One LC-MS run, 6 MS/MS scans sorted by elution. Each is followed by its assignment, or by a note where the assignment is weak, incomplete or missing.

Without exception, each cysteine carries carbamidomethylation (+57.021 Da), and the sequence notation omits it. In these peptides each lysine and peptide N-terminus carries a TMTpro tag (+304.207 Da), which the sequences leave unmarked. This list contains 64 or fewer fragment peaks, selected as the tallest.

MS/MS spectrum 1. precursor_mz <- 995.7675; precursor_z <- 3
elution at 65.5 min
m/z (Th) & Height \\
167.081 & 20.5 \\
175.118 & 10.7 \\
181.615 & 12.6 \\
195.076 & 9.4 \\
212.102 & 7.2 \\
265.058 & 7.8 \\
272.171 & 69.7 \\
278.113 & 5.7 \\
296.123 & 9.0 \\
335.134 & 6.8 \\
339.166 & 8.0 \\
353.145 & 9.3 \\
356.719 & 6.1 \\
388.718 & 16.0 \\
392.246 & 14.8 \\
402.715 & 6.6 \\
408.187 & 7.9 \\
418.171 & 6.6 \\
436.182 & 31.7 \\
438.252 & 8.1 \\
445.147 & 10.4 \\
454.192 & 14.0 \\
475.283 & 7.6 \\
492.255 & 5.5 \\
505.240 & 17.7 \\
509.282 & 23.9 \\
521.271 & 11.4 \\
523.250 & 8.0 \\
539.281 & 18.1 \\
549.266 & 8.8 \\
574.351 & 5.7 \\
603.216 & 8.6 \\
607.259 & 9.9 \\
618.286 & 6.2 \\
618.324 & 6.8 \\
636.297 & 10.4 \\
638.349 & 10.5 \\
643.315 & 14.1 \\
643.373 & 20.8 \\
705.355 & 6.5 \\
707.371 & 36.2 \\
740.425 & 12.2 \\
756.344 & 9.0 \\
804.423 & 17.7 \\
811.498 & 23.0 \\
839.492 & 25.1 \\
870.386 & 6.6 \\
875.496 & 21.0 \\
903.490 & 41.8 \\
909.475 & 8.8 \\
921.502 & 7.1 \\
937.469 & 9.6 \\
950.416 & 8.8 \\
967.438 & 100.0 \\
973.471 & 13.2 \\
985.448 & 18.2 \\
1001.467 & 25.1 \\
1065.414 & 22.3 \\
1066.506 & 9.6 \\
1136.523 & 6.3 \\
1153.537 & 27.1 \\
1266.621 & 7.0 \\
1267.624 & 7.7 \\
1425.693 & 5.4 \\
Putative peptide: SM(+15.99)VS(+79.97)PVPS(+79.97)PTGTISVPNSCPAS(+79.97)PR
Estimated confidence: 75%
Close rivals: SM(+15.99)VS(+79.97)PVPSPTGT(+79.97)ISVPNSCPAS(+79.97)PR, probability 10%; SM(+15.99)VS(+79.97)PVPSPT(+79.97)GTISVPNSCPAS(+79.97)PR, probability 10%
Localization is not certain.
From protein: Forkhead box protein K1 (FOXK1, P85037)
Precursor neutral mass: 2984.281 Da
Ions assigned (best match): y1 (175.118); y2 (272.171); y5 (607.259); y9 (1065.414); b1 (392.246); b2 (539.281); b3 (638.349); b6 (1001.467); y5-H3PO4 (509.282); y7-H3PO4 (756.344); y8-H3PO4 (870.386); y9-H3PO4 (967.438); y10-H3PO4 (1066.506); y11-H3PO4 (1153.537); y12-H3PO4 (1266.621); b2-CH4SO (475.283); b2-H2O (521.271); b3-CH4SO (574.351); b4-H3PO4 (707.371); b5-H3PO4 (804.423); b6-H3PO4 (903.490); b6-CH4SO (937.469); a6 (973.471); int. PN (212.102); int. S(+79.97)P (265.058); y12-H3PO4 iso1 (1267.624)

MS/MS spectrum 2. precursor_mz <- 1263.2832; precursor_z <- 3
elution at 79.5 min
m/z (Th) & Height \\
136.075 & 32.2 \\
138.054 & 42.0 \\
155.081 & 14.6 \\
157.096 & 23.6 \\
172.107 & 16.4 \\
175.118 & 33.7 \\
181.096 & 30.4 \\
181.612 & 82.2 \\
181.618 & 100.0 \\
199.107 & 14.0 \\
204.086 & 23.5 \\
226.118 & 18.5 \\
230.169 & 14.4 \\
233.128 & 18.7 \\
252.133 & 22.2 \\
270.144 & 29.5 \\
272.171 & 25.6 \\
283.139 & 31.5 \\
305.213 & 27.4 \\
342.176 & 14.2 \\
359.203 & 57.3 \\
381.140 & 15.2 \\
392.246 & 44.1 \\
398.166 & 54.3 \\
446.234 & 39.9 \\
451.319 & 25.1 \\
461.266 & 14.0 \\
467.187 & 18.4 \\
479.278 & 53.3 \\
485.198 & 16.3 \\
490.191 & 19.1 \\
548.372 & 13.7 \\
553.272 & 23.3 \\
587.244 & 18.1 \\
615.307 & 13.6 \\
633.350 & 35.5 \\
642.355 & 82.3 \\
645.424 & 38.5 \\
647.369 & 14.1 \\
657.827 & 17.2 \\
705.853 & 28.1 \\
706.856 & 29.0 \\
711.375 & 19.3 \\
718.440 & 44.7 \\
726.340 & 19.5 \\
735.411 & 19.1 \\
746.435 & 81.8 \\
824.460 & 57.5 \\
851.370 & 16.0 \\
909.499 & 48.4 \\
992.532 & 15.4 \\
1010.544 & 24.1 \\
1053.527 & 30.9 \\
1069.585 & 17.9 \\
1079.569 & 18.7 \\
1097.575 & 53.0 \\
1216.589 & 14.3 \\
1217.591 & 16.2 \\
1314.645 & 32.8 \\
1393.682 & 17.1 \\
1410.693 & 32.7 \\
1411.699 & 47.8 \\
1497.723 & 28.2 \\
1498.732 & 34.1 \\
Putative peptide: SSPGLYTSPGQDSLQPTAVSPPYGGDIS(+79.97)PVSPSR picked at isotope +2
Estimated confidence: 99%
Close rivals: none in contention
Molecular formula: C156[13C]7H255N40[15N]2O59P
Theoretical neutral mass: 3784.8158 Da
From protein: Synaptopodin (SYNPO, Q8N3V7)
Precursor neutral mass: 3786.828 Da (M+2 peak)
Residues whose order the peaks leave open: P3-G4, P9-S28, P29-V30, P32-S33
Ions assigned: y1 (175.118); y3 (359.203); y4 (446.234); y6 (642.355); b1 (392.246); b2 (479.278); b4 (633.350); b5 (746.435); b6 (909.499); b7 (1010.544); b8 (1097.575); y3-NH3 (342.176); y7-H3PO4 (711.375); y8-H3PO4 (824.460); y11-H3PO4 (1053.527); y12-H3PO4 (1216.589); y14-H3PO4 (1410.693); y14-H3PO4²⁺ (705.853); y15-H3PO4 (1497.723); b2-H2O (461.266); b7-H2O (992.532); b8-H2O (1079.569); a5 (718.440); a8 (1069.585); int. PG (155.081); int. PT-H2O (181.096); int. PT (199.107); int. QP (226.118); int. PTA-H2O (252.133); int. PTA (270.144); int. PGQ (283.139); int. PGQD (398.166); int. PGQDS (485.198); int. PYGGD (490.191); int. PPYGGD (587.244); imm. Y (136.075); tag ion (305.213); y12-H3PO4 iso1 (1217.591); y14-H3PO4 iso1 (1411.699); y15-H3PO4 iso1 (1498.732)

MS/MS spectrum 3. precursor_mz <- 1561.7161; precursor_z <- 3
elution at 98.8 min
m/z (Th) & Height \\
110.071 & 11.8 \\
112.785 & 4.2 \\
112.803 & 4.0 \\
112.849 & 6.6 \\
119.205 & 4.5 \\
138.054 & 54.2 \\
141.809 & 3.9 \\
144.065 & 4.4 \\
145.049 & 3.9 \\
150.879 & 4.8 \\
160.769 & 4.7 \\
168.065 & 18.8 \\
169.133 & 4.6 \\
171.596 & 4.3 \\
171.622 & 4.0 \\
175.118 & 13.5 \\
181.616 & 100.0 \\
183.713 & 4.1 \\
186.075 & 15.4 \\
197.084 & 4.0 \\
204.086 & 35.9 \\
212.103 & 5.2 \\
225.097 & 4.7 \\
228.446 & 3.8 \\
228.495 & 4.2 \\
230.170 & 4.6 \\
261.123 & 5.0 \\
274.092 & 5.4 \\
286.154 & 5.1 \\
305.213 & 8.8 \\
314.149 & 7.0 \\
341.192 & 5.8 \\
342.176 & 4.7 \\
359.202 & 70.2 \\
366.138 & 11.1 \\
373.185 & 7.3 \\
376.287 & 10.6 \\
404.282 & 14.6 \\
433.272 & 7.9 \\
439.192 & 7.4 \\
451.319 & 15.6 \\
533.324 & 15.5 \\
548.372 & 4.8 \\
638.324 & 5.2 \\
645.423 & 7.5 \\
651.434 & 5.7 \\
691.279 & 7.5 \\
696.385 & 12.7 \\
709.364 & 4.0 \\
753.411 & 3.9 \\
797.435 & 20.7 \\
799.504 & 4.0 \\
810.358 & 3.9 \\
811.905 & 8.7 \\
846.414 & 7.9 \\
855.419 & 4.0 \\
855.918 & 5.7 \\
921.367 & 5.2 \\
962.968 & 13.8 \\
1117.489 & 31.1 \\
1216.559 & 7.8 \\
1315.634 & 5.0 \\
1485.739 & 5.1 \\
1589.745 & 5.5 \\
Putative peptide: VEYTPYEEGLHSVDVTYDGSPVPSS(+79.97)PFQVPVTEGCDPSR picked at isotope +2
Estimated confidence: 40%
Close rivals: VEYTPYEEGLHSVDVTYDGS(+79.97)PVPSSPFQVPVTEGCDPSR picked at isotope +2, probability 25%; VEYTPYEEGLHSVDVTYDGSPVPS(+79.97)SPFQVPVTEGCDPSR picked at isotope +2, probability 10%; VEYTPYEEGLHS(+79.97)VDVTYDGSPVPSSPFQVPVTEGCDPSR picked at isotope +2, probability 5%
Localization is not certain.
Precursor neutral mass: 4682.126 Da (M+2 peak)
Ions assigned (best match): y1 (175.118); y3 (359.202); y6 (691.279); y8 (921.367); y10 (1117.489); y11 (1216.559); b1 (404.282); b2 (533.324); b3 (696.385); b4 (797.435); b8 (1315.634); b10 (1485.739); b11²⁺ (811.905); b12²⁺ (855.419); y3-H2O (341.192); y3-NH3 (342.176); b12-H2O²⁺ (846.414); a1 (376.287); int. PFQ (373.185); int. HSVD (439.192); imm. H (110.071); tag ion (305.213); b12²⁺ iso1 (855.918)

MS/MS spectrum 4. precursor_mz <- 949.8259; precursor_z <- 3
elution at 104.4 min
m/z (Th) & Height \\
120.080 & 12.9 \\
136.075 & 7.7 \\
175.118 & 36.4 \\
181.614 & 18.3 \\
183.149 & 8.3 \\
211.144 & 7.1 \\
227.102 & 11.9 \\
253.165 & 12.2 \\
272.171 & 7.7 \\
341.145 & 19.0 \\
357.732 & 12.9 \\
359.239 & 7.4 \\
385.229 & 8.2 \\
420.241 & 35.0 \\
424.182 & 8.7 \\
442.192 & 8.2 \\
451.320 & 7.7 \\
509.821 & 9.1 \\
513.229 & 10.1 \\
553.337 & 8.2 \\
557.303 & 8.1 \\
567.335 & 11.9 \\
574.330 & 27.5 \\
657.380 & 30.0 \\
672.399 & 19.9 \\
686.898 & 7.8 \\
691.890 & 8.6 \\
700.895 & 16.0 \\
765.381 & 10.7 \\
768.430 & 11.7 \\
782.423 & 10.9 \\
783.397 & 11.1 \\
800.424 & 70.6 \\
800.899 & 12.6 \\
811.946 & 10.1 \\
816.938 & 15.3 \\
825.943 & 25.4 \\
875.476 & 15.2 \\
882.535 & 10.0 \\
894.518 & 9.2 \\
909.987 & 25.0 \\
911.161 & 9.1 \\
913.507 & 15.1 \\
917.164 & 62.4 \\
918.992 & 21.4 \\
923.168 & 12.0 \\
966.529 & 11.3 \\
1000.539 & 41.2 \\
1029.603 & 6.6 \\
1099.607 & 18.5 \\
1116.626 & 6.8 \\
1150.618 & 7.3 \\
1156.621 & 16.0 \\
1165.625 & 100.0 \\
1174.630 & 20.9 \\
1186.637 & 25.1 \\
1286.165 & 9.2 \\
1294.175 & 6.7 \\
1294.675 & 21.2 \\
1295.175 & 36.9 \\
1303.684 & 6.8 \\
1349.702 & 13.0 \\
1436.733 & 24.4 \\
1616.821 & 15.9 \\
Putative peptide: DLRPLFSPT(+79.97)SYSVSLPENTAIR
Estimated confidence: 90%
Close rivals: DLRPLFS(+79.97)PTSYSVSLPENTAIR, probability 5%
Localization is not certain.
Molecular formula: C118[13C]7H201N30[15N]2O41P
Theoretical neutral mass: 2846.4540 Da
From protein: Protocadherin Fat 1 (FAT1, Q14517)
Precursor neutral mass: 2846.456 Da
Residues whose order the peaks leave open: L2-S7, P8-T9, P16-E17, N18-T19, A20-I21
Ions assigned (best match): y1 (175.118); y3 (359.239); y5 (574.330); y7 (800.424); y8 (913.507); y9 (1000.539); y10 (1099.607); y11 (1186.637); y12 (1349.702); y13 (1436.733); b1 (420.241); b7²⁺ (567.335); y5-NH3 (557.303); y7-NH3 (783.397); y15-H3PO4 (1616.821); y21-H3PO4²⁺ (1165.625); b3-NH3 (672.399); b4-NH3²⁺ (385.229); b5-NH3 (882.535); b6-NH3 (1029.603); b7-NH3 (1116.626); b9-H3PO4²⁺ (657.380); b10-H3PO4²⁺ (700.895); b12-H3PO4²⁺ (825.943); b13-H3PO4²⁺ (875.476); b14-H3PO4²⁺ (918.992); parent-H3PO4³⁺ (917.164); int. PL-CO (183.149); int. PL (211.144); int. PE (227.102); int. PEN (341.145); int. PENT (442.192); int. PENTA (513.229); imm. F (120.080); imm. Y (136.075)

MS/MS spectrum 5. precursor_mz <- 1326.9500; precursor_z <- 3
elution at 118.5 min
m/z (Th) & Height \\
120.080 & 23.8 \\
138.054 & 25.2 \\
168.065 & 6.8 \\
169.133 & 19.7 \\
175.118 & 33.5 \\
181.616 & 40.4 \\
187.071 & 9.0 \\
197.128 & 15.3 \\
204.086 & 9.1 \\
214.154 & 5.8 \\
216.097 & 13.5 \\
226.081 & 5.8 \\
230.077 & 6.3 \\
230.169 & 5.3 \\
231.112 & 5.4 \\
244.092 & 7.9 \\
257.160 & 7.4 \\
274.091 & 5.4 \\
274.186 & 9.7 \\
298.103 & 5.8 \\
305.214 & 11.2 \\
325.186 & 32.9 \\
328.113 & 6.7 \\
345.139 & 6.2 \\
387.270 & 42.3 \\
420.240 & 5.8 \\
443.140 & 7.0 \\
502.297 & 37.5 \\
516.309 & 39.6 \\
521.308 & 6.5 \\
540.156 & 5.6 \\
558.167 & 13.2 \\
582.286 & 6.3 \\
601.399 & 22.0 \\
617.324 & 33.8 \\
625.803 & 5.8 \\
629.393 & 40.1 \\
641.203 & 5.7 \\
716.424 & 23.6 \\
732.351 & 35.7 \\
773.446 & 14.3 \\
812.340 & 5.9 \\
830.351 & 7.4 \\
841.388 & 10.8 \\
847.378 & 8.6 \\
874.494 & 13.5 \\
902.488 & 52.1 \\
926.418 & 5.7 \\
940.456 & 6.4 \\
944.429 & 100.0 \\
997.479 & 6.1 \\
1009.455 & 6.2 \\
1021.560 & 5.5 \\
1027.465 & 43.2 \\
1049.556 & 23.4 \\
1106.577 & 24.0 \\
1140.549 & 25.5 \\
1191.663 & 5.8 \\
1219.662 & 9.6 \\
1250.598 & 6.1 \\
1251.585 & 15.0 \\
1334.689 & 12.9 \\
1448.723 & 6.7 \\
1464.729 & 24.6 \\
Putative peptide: PNISGEFGLDNFDSQFTNEPVQLT(+79.97)PDDDDIVR
Estimated confidence: 99%
Close rivals: none in contention
Molecular formula: C164[13C]7H258N41[15N]2O64P
Theoretical neutral mass: 3977.8169 Da
From protein: Protein kinase C iota type (PRKCI, P41743)
Precursor neutral mass: 3977.828 Da
Residues whose order the peaks leave open: P1-N2, F12-Q15, F16-T24
Ions assigned: y1 (175.118); y2 (274.186); y3 (387.270); y4 (502.297); y5 (617.324); y6 (732.351); y7 (847.378); y8 (944.429); y17²⁺ (1027.465); b2 (516.309); b3 (629.393); b4 (716.424); b5 (773.446); b6 (902.488); b7 (1049.556); b8 (1106.577); b9 (1219.662); b10 (1334.689); b11 (1448.723); y2-NH3 (257.160); y7-NH3 (830.351); y8-H2O (926.418); y10-H3PO4 (1140.549); y13-H3PO4 (1464.729); a3 (601.399); a6 (874.494); a7 (1021.560); a9 (1191.663); int. PV-CO (169.133); int. GE (187.071); int. PV (197.128); int. SQ (216.097); int. NE-H2O (226.081); int. DN (230.077); int. NE (244.092); int. PVQ (325.186); int. PDD (328.113); int. TNE (345.139); int. PDDD (443.140); int. PDDDD (558.167); imm. F (120.080); tag ion (305.214)

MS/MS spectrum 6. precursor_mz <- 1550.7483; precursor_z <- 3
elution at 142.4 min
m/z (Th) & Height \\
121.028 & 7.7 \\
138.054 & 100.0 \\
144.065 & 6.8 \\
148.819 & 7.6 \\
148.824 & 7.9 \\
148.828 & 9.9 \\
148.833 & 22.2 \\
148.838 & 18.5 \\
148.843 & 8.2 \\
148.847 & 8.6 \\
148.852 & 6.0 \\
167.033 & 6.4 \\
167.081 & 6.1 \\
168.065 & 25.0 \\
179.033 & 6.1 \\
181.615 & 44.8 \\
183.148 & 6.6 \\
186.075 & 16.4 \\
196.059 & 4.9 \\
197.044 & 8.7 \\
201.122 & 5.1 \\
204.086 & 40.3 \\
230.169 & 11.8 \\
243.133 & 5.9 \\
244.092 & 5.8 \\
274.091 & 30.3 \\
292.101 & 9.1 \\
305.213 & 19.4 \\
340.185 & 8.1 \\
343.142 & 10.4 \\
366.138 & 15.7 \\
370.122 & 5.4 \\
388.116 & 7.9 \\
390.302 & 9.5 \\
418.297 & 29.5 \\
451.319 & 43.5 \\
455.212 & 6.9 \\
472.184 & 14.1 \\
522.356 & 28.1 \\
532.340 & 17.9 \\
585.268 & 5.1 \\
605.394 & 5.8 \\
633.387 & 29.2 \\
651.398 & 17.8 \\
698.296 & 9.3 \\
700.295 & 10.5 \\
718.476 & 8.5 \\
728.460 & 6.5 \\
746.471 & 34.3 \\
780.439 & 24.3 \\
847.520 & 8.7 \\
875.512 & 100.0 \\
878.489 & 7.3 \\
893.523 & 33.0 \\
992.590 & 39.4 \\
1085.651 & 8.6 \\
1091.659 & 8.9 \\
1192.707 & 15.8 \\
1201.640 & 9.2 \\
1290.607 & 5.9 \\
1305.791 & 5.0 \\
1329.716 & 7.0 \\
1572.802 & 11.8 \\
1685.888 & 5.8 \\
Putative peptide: LNTLEPLEDQDLPMNELDES(+79.97)EEEEM(+15.99)ITVVLEEAK picked at isotope +1
Estimated confidence: 55%
Close rivals: LNTLEPLEDQDLPM(+15.99)NELDES(+79.97)EEEEMITVVLEEAK picked at isotope +1, probability 45%
Localization is not certain.
From protein: Protein LTV1 homolog (LTV1, Q96GA3)
Precursor neutral mass: 4649.223 Da (M+1 peak)
Ions assigned (best match): y1 (451.319); y2 (522.356); y3 (651.398); y4 (780.439); y5 (893.523); y6 (992.590); y7 (1091.659); y8 (1192.707); y9 (1305.791); b1 (418.297); b2 (532.340); b3 (633.387); b4 (746.471); b5 (875.512); b7 (1085.651); b9 (1329.716); b11 (1572.802); b12 (1685.888); b4-H2O (728.460); a1 (390.302); a3 (605.394); a4 (718.476); a5 (847.520); int. TV (201.122); int. LE (243.133); int. DQ (244.092); int. LEP (340.185); int. PMN (343.142); int. PLED (455.212); int. PMNE (472.184); int. PMNEL (585.268); int. PLEDQD (698.296); int. PMNELD (700.295); tag ion (305.213)

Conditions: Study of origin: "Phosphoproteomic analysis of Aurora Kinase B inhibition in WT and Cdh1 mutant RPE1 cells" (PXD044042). The sample derives from Homo sapiens. The protease here was trypsin. Instrument: Orbitrap Eclipse, HCD.